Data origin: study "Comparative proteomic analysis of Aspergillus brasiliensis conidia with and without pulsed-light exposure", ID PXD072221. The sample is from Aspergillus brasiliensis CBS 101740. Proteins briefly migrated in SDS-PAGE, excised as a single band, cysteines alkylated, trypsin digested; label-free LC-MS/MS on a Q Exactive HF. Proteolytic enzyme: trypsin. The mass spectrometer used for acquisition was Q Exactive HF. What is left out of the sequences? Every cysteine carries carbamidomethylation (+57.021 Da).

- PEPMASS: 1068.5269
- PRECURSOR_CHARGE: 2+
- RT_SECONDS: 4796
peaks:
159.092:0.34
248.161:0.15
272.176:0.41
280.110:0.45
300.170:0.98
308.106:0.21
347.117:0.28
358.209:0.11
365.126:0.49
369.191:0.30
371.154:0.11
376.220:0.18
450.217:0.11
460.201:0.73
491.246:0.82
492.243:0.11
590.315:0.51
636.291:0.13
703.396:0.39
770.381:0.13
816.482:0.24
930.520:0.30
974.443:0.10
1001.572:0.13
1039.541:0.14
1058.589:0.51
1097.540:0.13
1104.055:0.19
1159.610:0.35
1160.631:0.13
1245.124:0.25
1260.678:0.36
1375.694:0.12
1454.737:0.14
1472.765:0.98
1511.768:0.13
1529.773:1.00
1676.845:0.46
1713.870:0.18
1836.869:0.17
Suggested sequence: IWCFGPDTTGANLLVDQTK, 0.99
Modified residues: only the fixed ones
Calculated mass: 2135.0357 Da
Matched intensity: 85%
Bonds covered: 16 of 18
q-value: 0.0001
Species: Aspergillus brasiliensis
Precursor neutral mass: 2135.039 Da
Assigned peaks: immonium W (159.092), y2+ (248.161), a2+ (272.176), int. CF-CO (280.110), b2+ (300.170), int. CF (308.106), int. WC (347.117), y3-H2O+ (358.209), int. CFG (365.126), int. GPDT (371.154), y3+ (376.220), b3+ (460.201), y4+ (491.246), y5+ (590.315), y6+ (703.396), y7+ (816.482), y8+ (930.520), y9+ (1001.572), y10+ (1058.589), y11+ (1159.610), y12+ (1260.678), y13+ (1375.694), y14-H2O+ (1454.737), y14+ (1472.765), y15-H2O+ (1511.768), y15+ (1529.773), y16+ (1676.845), y17+ (1836.869)